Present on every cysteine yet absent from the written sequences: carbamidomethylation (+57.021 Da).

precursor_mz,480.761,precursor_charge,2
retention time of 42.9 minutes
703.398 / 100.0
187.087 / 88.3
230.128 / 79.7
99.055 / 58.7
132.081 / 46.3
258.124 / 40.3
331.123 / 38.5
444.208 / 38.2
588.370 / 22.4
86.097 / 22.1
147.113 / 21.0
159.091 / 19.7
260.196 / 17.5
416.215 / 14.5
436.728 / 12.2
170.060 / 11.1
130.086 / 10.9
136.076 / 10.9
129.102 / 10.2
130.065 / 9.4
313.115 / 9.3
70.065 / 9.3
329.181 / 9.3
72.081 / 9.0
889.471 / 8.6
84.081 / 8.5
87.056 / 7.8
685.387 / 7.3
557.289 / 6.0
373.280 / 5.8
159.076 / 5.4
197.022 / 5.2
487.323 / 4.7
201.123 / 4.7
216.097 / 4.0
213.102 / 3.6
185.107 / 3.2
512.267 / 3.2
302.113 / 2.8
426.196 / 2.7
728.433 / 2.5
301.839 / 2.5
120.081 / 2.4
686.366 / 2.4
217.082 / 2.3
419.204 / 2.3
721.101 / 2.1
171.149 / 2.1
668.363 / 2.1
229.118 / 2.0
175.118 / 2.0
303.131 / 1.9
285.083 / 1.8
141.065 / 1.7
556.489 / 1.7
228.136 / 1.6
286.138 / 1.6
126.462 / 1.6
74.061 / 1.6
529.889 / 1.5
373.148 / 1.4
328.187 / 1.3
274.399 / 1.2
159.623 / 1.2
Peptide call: AWDTNLIK
Confidence: very strong, 99%
PTMs: none | Molecular formula: C44H69N11O13 | Intensity explained: 61% | From protein: Coronin (SMACR_02227, A0A8S8ZN49) | Location: 34-41 | Protein's organism: Sordaria macrospora | Order not fixed by the main ion series: none
Fragment ions:
74.061 immonium T
84.081 immonium K-NH3
86.097 immonium L/I
87.056 immonium N
129.102 y1-H2O
130.086 y1-NH3
147.113 y1
159.091 immonium W
216.097 internal-TN
217.082 internal-DT
228.136 internal-NL
230.128 a2
258.124 b2
260.196 y2
302.113 internal-WD
313.115 internal-DTN-H2O
329.181 internal-TNL
331.123 internal-DTN
373.148 b3
373.280 y3
436.728 y7-NH3++
444.208 internal-DTNL
487.323 y4
588.370 y5
685.387 y6-H2O
686.366 y6-NH3
703.398 y6
889.471 y7

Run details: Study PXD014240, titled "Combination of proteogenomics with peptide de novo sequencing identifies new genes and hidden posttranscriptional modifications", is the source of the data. Sampled organism(s): Sordaria macrospora. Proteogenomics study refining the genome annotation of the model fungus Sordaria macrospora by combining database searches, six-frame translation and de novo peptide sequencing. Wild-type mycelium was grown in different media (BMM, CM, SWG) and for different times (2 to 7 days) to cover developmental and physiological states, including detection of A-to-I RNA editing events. Sample conditions: strain: R19027 (wild type); genotype: wild type; genome: PRJNA391581; material: mycelium; time: 7 days; medium: BMM liquid medium; method: trypsin digestion, pH 8. The protein sample was treated with trypsin for digestion.